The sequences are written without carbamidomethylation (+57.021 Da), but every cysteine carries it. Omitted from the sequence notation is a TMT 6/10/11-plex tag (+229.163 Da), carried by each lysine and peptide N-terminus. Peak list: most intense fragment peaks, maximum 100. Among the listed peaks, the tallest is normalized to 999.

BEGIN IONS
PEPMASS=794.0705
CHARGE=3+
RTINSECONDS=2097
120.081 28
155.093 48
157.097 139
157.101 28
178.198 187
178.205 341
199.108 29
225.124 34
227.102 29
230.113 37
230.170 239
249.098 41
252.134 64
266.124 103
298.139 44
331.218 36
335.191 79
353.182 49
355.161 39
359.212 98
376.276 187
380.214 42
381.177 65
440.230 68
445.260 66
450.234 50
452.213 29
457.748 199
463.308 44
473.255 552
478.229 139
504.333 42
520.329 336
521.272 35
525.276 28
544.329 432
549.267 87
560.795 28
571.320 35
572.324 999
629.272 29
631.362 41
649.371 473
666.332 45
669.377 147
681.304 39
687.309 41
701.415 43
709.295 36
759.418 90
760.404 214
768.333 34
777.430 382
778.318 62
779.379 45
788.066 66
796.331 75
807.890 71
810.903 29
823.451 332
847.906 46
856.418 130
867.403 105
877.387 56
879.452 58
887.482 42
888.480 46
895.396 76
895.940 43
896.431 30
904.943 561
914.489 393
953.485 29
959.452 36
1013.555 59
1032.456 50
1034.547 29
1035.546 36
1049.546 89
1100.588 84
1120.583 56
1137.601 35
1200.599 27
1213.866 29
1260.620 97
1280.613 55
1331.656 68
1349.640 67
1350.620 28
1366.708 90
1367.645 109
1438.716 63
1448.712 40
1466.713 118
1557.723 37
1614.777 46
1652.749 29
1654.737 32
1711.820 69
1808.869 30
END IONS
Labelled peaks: 376.276 [y1] | 463.308 [y2] | 520.329 [y3] | 649.371 [y4] | 777.430 [y5] | 914.489 [y6] | 457.748 [y6^2] | 1013.555 [y7] | 1100.588 [y8] | 1260.620 [y9] | 1331.656 [y10] | 666.332 [y10^2] | 779.379 [y12^2] | 1614.777 [y13] | 807.890 [y13^2] | 1711.820 [y14] | 856.418 [y14^2] | 1808.869 [y15] | 904.943 [y15^2] | 359.212 [b1] | 473.255 [b2] | 572.324 [b3] | 669.377 [b4] | 823.451 [b6] | 1049.546 [b8] | 1120.583 [b9] | 1280.613 [b10] | 1367.645 [b11] | 1466.713 [b12] | 959.452 [b16^2] | 631.362 [y4-H2O] | 759.418 [y5-H2O] | 760.404 [y5-NH3] | 380.214 [y5-H2O^2] | 847.906 [y14-NH3^2] | 895.940 [y15-H2O^2] | 896.431 [y15-NH3^2] | 1349.640 [b11-H2O] | 1350.620 [b11-NH3] | 1448.712 [b12-H2O] | 331.218 [a1] | 445.260 [a2] | 544.329 [a3] | 1438.716 [a12] | 788.066 [prec-H2O^3] | 199.108 [internal-PE-CO] | 227.102 [internal-PE] | 252.134 [internal-PPG] | 266.124 [internal-HQ] | 298.139 [internal-PEA] | 355.161 [internal-GPEA] | 381.177 [internal-PGPE] | 452.213 [internal-PGPEA] | 478.229 [internal-PPGPE] | 549.267 [internal-PPGPEA] | 230.170 [whole tag]
Peptide call: ENVPPGPEACSVHQEGSK, 0.99
PTMs: only the fixed ones | Monoisotopic mass: 2379.1895 Da | Bond coverage: 16 of 17 | Protein: LIM domain and actin-binding protein 1 (Lima1, Q9ERG0) | Position in protein: 305-322 | Protein's organism: Mus musculus | Precursor neutral mass: 2379.190 Da | Order not shown by the fragments: P7-E8

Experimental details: Material from Mus musculus was analysed. Sample conditions: run type: fraction series; material: liver; genotype: Hlcs floxed; time: 24 h fasted; tmt mix: eGFP-injected control and iCre-injected Hlcs liver knockout; fraction: 24. The protein sample was treated with trypsin for digestion. Fragmentation: HCD; instrument: Orbitrap Fusion Lumos.